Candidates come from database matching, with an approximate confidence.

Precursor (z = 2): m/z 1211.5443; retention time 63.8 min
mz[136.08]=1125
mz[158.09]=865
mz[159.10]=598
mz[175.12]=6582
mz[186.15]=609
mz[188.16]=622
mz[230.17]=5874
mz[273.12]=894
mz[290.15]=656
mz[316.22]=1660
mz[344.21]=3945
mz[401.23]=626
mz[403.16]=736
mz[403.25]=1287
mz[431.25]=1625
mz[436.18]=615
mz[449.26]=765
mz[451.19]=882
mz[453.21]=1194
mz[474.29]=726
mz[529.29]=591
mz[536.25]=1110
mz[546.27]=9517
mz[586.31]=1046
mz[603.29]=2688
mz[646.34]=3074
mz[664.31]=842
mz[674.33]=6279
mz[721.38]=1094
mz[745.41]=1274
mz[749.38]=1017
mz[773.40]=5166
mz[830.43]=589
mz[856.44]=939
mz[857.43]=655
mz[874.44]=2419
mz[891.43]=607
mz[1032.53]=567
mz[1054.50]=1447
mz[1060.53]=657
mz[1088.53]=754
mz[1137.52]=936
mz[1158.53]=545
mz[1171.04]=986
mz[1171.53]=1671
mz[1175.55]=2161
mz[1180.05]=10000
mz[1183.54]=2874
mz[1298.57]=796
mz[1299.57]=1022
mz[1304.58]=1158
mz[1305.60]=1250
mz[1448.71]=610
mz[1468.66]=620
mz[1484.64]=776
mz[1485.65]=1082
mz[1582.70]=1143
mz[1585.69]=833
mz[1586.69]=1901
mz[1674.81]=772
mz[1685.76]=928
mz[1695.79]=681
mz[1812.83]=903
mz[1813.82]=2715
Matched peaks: 136.08 is imm. Y, 158.09 is y1-NH3, 175.12 is y1, 230.17 is whole tag, 273.12 is y2-NH3, 290.15 is y2, 316.22 is a1, 344.21 is b1, 403.16 is int(TWD), 403.25 is a2, 431.25 is b2, 436.18 is y3-NH3, 453.21 is y3, 536.25 is y4-CH4SO, 546.27 is b3, 603.29 is b4, 646.34 is a5, 664.31 is y5-CH4SO, 674.33 is b5, 745.41 is a6, 773.40 is b6, 856.44 is b7-H2O, 874.44 is b7, 891.43 is y7-CH4SO, 1032.53 is a8, 1054.50 is y8-CH4SO, 1060.53 is b8, 1158.53 is b9-NH3, 1175.55 is b9, 1183.54 is y9-CH4SO, 1298.57 is y10-CH4SO, 1299.57 is y10-CH4SO iso1, 1484.64 is y11-CH4SO, 1485.65 is y11-CH4SO iso1, 1585.69 is y12-CH4SO, 1812.83 is y15-CH4SO
Interpretation: (tmt)-NSDGAVTWDEYNIQM(ox)YDR (prob. 99%)
Mods: a TMT 6/10/11-plex tag on the N-terminus and oxidation on M15
Theoretical neutral mass: 2421.0746 Da
Precursor neutral mass: 2421.074 Da
Order not fixed by the main ion series: E10-M15

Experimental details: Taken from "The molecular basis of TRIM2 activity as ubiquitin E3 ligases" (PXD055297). The study's record names Homo sapiens and Mus musculus. Experimental condition: method: TMT isobaric labelling, high pH reversed-phase fractionation, nanoLC-MS/MS DDA; fraction: fraction 7. The digest was prepared with trypsin. Fragmentation by HCD.